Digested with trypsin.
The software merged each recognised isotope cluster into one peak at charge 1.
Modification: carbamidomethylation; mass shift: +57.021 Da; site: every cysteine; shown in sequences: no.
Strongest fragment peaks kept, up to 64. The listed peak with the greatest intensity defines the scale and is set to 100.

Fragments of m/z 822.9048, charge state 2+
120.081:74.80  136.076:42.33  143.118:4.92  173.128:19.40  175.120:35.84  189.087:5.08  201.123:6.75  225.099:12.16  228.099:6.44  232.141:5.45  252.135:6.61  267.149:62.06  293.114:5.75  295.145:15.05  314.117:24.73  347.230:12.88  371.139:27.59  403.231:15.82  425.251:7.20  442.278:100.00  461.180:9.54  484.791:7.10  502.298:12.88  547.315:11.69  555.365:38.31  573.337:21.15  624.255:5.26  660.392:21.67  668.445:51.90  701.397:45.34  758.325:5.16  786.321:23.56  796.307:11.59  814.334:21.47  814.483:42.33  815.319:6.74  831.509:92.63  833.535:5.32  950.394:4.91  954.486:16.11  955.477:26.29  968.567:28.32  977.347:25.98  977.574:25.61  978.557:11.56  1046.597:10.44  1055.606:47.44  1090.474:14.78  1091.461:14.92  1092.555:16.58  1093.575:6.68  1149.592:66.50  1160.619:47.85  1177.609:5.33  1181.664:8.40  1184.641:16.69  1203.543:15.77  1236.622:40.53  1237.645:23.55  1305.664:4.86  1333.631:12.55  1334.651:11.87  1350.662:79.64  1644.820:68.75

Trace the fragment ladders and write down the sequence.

The 2+ precursor ion, m/z 822.9048, has neutral mass 1643.795 Da.

Here is the y series, read from the C-terminus and starting from water plus a proton (19.018):
y1 175.120: +156.102 = R
y3 403.231: +228.111 = a gap that may be D + L/I, or E + V, or M + P (this step gives no order)
y4 502.298: +99.067 = V
y5 573.337: +71.039 = A
y6 701.397: +128.060 = Q
y7 814.483: +113.086 = L/I
y ion 1149.592: +335.109 = a gap that this step does not resolve
y ion 1236.622: +87.030 = S
y ion 1350.662: +114.040 = N
Going from the last y ion to the whole peptide (MH+): 294.14 = tentatively F + F

Partial sequence: [gap 294.14]NS[gap 335.109]LQAV[gap 228.111]R. Read L as L or I.

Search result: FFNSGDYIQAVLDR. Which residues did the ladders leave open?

294.14: FF, 294.137 by calculation
335.109: GDY, 335.112 by calculation
228.111: LD, 228.111 by calculation
The peptide's calculated mass is 1643.794 Da.

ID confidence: 99%
Marked peaks: 120.081 = Imm-F | 136.076 = Imm-Y | 175.120 = y1 | 267.149 = a2 | 295.145 = b2 | 403.231 = y3 | 502.298 = y4 | 573.337 = y5 | 701.397 = y6 | 814.483 = y7 | 1149.592 = y10 | 1236.622 = y11 | 1333.631 = y12-17 | 1350.662 = y12